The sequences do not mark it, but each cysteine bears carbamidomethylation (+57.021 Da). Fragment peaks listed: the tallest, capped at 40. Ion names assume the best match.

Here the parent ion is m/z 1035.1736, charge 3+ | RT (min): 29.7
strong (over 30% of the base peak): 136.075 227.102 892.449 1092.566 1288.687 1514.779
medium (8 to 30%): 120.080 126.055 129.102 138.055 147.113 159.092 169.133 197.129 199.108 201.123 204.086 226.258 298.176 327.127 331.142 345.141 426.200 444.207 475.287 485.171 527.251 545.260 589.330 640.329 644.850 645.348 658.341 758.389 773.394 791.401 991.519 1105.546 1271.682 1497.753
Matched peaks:
1288.69	y12+
136.08	Imm-Y
1092.57	y10+
892.45	y8+
1514.78	y14+
227.10	int PE
773.39	y7-H2O+
169.13	int PV-CO
199.11	int PE-CO
345.14	b4-H2O+
645.35	y12++ isotope
991.52	y9+
644.85	y12++
129.10	y1-H2O+
197.13	int PV
444.21	b5-H2O+
791.40	y7+
147.11	y1+
485.17	int SSYM[+15.9949]
331.14	int LGC
298.18	int PVT
1105.55	b11+
545.26	b6-H2O+
475.29	y5+
589.33	y6+
201.12	int TV
1497.75	y14-NH3+
658.34	b7-H2O+
159.09	Imm-W
Peptide: SSSTVTLGCLVSSYM[+15.9949]PEPVTVTW[+15.9949]NSGALK
Posterior probability: 0.40
Next best: none of these [0.60]
Neutral mass: 3102.499 Da

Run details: Proteins were proteolysed with trypsin. Instrument = Orbitrap Exploris 480.